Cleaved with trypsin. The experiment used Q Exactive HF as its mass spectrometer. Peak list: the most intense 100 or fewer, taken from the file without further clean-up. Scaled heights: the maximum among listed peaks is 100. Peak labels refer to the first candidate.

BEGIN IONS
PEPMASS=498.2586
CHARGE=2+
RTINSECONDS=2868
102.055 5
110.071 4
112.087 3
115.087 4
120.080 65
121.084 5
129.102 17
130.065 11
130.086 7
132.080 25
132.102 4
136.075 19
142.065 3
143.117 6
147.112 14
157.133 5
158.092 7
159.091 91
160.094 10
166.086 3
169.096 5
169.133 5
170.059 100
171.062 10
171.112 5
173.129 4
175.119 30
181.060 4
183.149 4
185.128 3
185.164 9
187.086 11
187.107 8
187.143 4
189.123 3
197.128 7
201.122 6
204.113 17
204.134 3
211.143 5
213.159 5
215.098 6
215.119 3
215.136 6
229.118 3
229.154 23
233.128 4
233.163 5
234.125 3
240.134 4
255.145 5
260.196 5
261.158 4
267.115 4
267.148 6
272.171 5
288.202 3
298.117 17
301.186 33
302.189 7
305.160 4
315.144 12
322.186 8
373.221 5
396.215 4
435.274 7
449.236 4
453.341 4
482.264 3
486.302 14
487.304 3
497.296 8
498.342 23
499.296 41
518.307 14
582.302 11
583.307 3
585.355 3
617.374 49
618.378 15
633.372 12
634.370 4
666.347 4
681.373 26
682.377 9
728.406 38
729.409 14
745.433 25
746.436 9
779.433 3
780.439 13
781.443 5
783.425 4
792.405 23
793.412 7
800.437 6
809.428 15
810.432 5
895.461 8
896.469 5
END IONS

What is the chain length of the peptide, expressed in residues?
Number of residues: 7.

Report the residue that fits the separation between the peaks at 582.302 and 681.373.
Observed difference: 99.071. Matching residue: valine (V). Residue mass: 99.068.

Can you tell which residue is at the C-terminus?
The residue is arginine (R).

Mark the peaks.
  159.091 imm W
  120.080 imm F
  617.374 y5-CH4SO
  175.119 y1
  681.373 y5
  745.433 y6-CH4SO
  792.405 y6-NH3
  298.117 b2-NH3
  618.378 y5-CH4SO isotope
  809.428 y6
  518.307 y4-CH4SO
  315.144 b2
  582.302 y4
  160.094 imm W isotope
  746.436 y6-CH4SO isotope
  682.377 y5 isotope
  322.186 y2
  793.412 y6-NH3 isotope
  435.274 y3
  158.092 y1-NH3
  810.432 y6 isotope
  121.084 imm F isotope
  305.160 y2-NH3
  583.307 y4 isotope
  112.087 imm R-NH3

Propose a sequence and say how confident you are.
WQVM[Oxidation]LFR
Probability correct: 0.99
Other possibilities: none in contention

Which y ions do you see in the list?
y1, y2, y3, y4, y5 and y6.

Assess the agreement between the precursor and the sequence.
The error is -3.2 ppm relative to the theoretical m/z of 498.2602.

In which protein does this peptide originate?
Prothrombin (F2, P00734), residues 377 to 383; number of other genes with the same peptide: 1.